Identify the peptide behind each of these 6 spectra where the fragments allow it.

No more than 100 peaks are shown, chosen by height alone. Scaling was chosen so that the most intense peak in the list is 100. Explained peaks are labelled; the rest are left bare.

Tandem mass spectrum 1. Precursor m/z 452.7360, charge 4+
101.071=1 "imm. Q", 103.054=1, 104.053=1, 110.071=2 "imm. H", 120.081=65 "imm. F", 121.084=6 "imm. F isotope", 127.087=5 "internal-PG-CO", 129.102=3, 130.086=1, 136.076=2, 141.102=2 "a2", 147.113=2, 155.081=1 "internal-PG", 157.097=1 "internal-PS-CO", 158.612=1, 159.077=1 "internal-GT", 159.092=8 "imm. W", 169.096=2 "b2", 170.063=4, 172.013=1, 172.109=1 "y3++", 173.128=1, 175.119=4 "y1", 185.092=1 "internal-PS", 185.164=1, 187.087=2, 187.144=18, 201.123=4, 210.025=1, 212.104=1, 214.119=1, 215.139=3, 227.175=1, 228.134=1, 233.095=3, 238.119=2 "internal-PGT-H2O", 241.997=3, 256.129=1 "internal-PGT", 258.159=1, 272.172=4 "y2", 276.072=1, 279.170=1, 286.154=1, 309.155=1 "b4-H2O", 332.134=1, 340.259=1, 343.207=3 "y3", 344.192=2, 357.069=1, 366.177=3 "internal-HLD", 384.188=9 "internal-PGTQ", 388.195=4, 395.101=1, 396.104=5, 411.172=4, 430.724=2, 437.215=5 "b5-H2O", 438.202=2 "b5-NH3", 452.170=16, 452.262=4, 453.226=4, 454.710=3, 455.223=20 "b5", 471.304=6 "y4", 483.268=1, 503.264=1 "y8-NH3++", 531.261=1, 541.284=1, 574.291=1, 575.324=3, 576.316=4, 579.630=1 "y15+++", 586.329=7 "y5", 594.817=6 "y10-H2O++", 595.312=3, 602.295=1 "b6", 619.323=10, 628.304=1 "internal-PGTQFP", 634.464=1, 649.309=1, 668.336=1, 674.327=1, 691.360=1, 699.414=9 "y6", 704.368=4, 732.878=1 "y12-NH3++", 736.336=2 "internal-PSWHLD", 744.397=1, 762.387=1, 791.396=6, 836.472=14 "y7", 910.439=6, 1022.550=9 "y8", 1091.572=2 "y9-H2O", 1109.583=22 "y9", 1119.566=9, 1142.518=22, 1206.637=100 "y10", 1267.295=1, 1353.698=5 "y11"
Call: APGTQFPSWHLDKAPR
Assignment confidence: almost certain, 99%
Modified residues: none; Intensity explained: 64%; Bond coverage: 13 of 15; Neutral mass: 1806.915 Da

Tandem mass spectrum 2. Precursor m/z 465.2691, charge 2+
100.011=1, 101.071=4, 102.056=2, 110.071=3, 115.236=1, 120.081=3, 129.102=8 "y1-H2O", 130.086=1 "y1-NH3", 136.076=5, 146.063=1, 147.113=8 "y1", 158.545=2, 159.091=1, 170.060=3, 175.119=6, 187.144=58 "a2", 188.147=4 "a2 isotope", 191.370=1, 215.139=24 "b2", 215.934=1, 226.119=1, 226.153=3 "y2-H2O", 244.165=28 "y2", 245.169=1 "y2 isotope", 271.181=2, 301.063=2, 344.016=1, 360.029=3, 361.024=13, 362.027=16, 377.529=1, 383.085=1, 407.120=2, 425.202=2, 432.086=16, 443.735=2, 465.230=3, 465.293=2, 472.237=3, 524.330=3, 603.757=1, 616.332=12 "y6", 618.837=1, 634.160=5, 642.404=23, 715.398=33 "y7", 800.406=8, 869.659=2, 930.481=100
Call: TIVSIGDPK
Assignment confidence: almost certain, 98%
Modified residues: none; Intensity explained: 42%; Bond coverage: 4 of 8; Neutral mass: 928.524 Da

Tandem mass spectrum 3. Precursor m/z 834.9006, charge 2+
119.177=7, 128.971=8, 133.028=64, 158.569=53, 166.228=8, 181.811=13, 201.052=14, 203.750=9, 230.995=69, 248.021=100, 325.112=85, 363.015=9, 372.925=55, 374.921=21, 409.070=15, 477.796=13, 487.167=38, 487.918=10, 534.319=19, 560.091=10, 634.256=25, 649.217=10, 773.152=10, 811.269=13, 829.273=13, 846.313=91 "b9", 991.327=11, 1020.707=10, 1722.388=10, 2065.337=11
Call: ATEDAEGGDGPRLPQR
Assignment confidence: about even, 60%
Alternative assignments: another sequence or form [about even, 40%]
Neutral mass: 1667.787 Da

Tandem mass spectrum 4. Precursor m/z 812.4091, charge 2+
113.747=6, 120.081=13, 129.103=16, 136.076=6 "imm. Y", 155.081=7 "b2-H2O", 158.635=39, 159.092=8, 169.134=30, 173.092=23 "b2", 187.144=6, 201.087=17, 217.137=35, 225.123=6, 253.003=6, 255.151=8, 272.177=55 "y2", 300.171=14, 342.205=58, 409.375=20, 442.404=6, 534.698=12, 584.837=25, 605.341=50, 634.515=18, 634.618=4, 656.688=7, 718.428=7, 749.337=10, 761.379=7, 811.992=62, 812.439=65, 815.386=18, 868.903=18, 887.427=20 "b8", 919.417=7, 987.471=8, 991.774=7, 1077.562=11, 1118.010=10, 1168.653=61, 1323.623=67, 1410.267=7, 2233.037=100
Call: TAQVSDERKSYSPR
Assignment confidence: about even, 60%
Alternative assignments: another sequence or form [about even, 40%]
Neutral mass: 1622.804 Da

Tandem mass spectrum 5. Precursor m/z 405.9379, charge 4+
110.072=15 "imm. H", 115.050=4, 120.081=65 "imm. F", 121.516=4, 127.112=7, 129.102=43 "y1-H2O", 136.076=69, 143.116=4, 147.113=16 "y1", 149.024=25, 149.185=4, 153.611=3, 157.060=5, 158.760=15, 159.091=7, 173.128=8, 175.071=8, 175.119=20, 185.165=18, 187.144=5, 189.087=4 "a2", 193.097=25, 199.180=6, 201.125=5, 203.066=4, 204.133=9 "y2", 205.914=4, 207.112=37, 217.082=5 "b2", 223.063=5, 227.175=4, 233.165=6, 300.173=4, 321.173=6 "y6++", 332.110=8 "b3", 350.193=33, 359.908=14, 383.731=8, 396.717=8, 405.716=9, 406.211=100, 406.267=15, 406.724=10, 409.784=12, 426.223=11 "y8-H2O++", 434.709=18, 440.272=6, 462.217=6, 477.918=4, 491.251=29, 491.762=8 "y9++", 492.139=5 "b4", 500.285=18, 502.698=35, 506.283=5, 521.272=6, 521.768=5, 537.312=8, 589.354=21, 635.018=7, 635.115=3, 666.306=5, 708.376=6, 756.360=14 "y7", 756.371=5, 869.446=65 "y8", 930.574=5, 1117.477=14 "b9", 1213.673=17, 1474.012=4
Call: SEDC[Carbamidomethyl]FILDHGKDGK
Assignment confidence: almost certain, 99%
Modified residues: carbamidomethylation on C4; Intensity explained: 28%; Bond coverage: 10 of 13; Neutral mass: 1619.722 Da

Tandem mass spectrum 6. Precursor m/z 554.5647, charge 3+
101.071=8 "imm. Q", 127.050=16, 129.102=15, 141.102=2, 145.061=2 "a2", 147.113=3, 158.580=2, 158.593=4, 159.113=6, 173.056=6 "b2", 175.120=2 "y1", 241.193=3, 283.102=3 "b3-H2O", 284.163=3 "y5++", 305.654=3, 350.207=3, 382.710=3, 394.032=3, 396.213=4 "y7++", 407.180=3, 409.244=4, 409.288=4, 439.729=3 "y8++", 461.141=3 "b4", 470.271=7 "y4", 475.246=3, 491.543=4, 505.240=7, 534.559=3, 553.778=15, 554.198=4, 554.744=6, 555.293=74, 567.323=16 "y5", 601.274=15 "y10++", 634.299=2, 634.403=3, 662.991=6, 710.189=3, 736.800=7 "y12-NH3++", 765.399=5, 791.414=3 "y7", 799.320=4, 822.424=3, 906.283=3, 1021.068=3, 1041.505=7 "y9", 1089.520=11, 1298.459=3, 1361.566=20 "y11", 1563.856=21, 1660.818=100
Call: GDQC[Carbamidomethyl]C[Carbamidomethyl]YSHSPPTPR
Assignment confidence: almost certain, 99%
Modified residues: carbamidomethylation on C4 and carbamidomethylation on C5; Intensity explained: 23%; Bond coverage: 9 of 13; Neutral mass: 1660.672 Da

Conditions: The sample was obtained from Homo sapiens. Digestion of the proteins employed trypsin. Tandem mass spectra were obtained on Q Exactive Plus. Fragments with a clear isotope pattern were recalculated as singly charged ions.